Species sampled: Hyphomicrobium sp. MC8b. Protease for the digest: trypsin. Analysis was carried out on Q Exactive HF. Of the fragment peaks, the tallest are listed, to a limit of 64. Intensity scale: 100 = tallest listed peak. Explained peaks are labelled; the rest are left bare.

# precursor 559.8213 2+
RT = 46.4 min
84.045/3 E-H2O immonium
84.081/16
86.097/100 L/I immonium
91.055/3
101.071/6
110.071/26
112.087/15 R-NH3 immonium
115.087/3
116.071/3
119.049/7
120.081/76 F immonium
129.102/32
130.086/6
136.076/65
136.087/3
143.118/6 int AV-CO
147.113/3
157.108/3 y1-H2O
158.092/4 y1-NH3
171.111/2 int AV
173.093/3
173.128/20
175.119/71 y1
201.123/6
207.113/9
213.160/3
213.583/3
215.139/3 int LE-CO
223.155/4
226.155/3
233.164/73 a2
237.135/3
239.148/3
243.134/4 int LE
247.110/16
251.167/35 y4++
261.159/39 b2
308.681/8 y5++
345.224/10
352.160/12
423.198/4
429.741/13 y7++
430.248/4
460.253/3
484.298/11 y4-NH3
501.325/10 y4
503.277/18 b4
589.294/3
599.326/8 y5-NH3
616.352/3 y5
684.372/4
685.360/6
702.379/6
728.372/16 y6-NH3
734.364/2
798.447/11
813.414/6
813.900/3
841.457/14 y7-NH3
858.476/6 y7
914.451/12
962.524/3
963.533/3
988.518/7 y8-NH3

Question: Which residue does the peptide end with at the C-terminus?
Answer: Arginine, i.e. R.

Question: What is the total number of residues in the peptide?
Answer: Number of residues: 9.

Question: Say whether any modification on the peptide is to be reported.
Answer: None to report.

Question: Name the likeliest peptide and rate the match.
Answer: LFLEDAVRR
Confidence in the match: 0.90

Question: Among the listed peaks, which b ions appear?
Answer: b2 and b4.

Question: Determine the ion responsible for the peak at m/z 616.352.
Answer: You are looking at y5 at m/z 616.352, which corresponds to the last 5 residues (DAVRR), charge 1+.

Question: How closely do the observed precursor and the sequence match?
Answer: Theory gives m/z 559.8195; the error is then +3.3 ppm.